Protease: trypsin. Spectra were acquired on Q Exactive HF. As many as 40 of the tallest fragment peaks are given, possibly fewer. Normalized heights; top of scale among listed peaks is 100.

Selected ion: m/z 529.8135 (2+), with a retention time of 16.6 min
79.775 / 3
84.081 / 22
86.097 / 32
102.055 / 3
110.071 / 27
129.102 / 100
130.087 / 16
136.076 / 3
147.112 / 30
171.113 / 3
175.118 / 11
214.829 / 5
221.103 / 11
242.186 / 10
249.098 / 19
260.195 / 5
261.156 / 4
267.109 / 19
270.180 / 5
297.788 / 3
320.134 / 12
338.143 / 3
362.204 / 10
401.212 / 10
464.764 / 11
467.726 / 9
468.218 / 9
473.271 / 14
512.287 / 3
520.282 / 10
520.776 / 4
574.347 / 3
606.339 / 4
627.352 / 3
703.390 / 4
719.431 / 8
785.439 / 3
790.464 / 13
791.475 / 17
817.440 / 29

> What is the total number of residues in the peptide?
It contains 9 residues.

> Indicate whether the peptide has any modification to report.
No reportable modification.

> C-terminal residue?
Lysine [K].

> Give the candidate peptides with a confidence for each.
LKNELVTNK (confidence 0.99)

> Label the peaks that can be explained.
y(1) 147.11 | y(2) 261.16 | y(3) 362.20 | y(5) 574.35 | y(6) 703.39 | y(7) 817.44 | y(8)(2+) 473.27 | b(2) 242.19 | y(1)-H2O 129.10 | y(1)-NH3 130.09 | y(8)-NH3(2+) 464.76 | Imm-K-NH3 84.08 | Imm-L/I 86.10 | Imm-E 102.06

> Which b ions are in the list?
b2.

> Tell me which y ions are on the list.
y1, y2, y3, y5, y6, y7 and y8.

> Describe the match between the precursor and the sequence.
m/z (calc) = 529.8139; error = -0.7 ppm.